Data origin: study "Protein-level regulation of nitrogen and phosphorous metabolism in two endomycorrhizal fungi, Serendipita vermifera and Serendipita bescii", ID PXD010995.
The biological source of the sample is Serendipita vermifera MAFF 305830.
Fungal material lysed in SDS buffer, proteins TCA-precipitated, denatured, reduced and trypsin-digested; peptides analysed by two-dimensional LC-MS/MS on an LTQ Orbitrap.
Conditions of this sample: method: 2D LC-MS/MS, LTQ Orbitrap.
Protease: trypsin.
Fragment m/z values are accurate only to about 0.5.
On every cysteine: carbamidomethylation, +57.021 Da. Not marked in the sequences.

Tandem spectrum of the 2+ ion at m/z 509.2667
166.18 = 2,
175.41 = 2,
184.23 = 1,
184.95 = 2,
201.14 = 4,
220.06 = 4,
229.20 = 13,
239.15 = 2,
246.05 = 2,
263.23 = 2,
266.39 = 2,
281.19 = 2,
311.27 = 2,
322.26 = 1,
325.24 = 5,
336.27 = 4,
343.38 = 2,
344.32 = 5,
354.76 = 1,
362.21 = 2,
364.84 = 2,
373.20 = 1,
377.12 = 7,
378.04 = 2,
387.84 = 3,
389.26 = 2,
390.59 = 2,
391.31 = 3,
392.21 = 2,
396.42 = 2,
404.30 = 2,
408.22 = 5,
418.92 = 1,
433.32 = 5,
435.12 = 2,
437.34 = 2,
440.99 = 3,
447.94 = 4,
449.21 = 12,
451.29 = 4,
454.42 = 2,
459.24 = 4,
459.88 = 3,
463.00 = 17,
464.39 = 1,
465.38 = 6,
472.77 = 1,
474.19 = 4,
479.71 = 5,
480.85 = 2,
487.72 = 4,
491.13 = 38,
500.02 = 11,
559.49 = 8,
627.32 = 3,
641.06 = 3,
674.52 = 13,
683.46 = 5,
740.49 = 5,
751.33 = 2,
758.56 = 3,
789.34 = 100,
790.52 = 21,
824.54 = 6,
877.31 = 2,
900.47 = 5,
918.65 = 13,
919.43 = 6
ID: VEDDWLLK (very high)
Modified residues: none
Calculated mass: 1016.5179 Da
Precursor mass error: +1.0 ppm
Matched intensity: 48%
Cleavages seen: 5 of 7
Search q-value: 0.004
Species: Serendipita vermifera
Measured neutral mass: 1016.519 Da
Order not fixed by the main ion series: W5-L6, L7-K8
Identified fragments: {"201.14": "a2", "229.20": "b2", "344.32": "b3", "459.24": "b4", "459.88": "y7++", "559.49": "y4", "627.32": "b5-H2O", "674.52": "y5", "740.49": "b6-H2O", "758.56": "b6", "789.34": "y6", "790.52": "y6 13C", "900.47": "y7-H2O", "918.65": "y7"}